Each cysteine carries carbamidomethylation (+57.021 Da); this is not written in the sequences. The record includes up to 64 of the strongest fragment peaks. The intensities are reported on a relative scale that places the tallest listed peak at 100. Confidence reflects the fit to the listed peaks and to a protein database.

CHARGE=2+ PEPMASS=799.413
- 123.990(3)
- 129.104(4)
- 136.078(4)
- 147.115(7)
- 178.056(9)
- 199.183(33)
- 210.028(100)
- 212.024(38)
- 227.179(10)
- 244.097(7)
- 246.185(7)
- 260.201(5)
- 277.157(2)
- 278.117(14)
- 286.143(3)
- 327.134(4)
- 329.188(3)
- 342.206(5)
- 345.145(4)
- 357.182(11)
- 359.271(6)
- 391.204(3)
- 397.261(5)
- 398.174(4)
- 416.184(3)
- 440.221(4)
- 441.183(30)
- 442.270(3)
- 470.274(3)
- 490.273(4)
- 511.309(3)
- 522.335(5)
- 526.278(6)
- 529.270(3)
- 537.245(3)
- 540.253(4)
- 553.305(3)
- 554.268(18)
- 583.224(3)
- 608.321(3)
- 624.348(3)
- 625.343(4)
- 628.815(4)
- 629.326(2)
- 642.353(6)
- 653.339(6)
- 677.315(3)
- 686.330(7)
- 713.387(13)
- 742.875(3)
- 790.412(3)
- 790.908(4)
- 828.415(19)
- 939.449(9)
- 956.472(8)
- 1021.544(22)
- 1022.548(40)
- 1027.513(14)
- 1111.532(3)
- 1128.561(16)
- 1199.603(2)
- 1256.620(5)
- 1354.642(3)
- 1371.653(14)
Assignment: IIDGATAQN[+0.9840]AMNHIK - secure
Modifications: deamidation on N9
Monoisotopic mass: 1596.7930 Da
Explained intensity: 38%
Cleavages seen: 13 of 14
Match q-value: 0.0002
Neutral mass: 1596.811 Da
Order not fixed by the main ion series: A10-M11
Fragment matches:
- 123.990(3) <?>
- 129.104(4) <y(1)-H2O>
- 136.078(4) <?>
- 147.115(7) <y(1)>
- 178.056(9) <?>
- 199.183(33) <a(2)>
- 210.028(100) <?>
- 212.024(38) <?>
- 227.179(10) <b(2)>
- 244.097(7) <internal DGA>
- 246.185(7) <?>
- 260.201(5) <y(2)>
- 277.157(2) <?>
- 278.117(14) <?>
- 286.143(3) <internal IDG>
- 327.134(4) <?>
- 329.188(3) <?>
- 342.206(5) <b(3)>
- 345.145(4) <internal DGAT>
- 357.182(11) <internal IDGA>
- 359.271(6) <?>
- 391.204(3) <?>
- 397.261(5) <y(3)>
- 398.174(4) <?>
- 416.184(3) <internal TAQN[+0.9840]>
- 440.221(4) <?>
- 441.183(30) <?>
- 442.270(3) <?>
- 470.274(3) <?>
- 490.273(4) <?>
- 511.309(3) <y(4)>
- 522.335(5) <?>
- 526.278(6) <?>
- 529.270(3) <?>
- 537.245(3) <?>
- 540.253(4) <?>
- 553.305(3) <b(6)-H2O>
- 554.268(18) <?>
- 583.224(3) <?>
- 608.321(3) <?>
- 624.348(3) <b(7)-H2O>
- 625.343(4) <?>
- 628.815(4) <y(12)++>
- 629.326(2) <?>
- 642.353(6) <b(7)>
- 653.339(6) <?>
- 677.315(3) <?>
- 686.330(7) <y(13)++>
- 713.387(13) <y(6)>
- 742.875(3) <y(14)++>
- 790.412(3) <p-H2O++>
- 790.908(4) <p-NH3++>
- 828.415(19) <y(7)>
- 939.449(9) <b(10)-NH3>
- 956.472(8) <?>
- 1021.544(22) <?>
- 1022.548(40) <?>
- 1027.513(14) <y(9)>
- 1111.532(3) <y(10)-NH3>
- 1128.561(16) <y(10)>
- 1199.603(2) <y(11)>
- 1256.620(5) <y(12)>
- 1354.642(3) <?>
- 1371.653(14) <y(13)>

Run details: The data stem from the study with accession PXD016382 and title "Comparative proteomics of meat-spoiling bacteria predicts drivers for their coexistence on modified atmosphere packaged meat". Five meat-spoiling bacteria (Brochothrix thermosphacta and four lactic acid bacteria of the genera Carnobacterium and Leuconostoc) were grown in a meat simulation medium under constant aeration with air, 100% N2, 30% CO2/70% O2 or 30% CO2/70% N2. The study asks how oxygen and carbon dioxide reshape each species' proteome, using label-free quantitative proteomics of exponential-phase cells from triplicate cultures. Sample conditions: material: bacterial cells; medium: meat simulation medium; time: exponential growth phase. The digest was prepared with trypsin. Fragment spectra were generated by HCD and measured on Q Exactive HF-X.